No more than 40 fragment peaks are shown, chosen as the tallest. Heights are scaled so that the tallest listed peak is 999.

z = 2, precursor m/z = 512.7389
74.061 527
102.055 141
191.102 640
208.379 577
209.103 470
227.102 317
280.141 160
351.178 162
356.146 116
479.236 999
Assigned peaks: imm. T 74.061; imm. E 102.055; y_2 191.102; b_2 209.103; internal PE 227.102; b_3 280.141; b_4 351.178; internal PEE 356.146; b_5 479.236
Best hit: AHAAQPEETA - confident
Molecular formula: C42H65N13O17; Calculated monoisotopic mass: 1023.4621 Da; Error: +1.1 ppm; Matched intensity: 86%; Bond coverage: 5 of 9; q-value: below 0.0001; From protein: Carboxylesterase (RAM_12490, A0A9R0NUQ9); Order taken from the database: A1-H2, P6-E8, T9-A10

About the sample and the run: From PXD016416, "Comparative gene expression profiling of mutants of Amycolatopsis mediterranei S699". Sample origin: Amycolatopsis mediterranei S699. Protease: trypsin. Mass spectrometer: Q Exactive.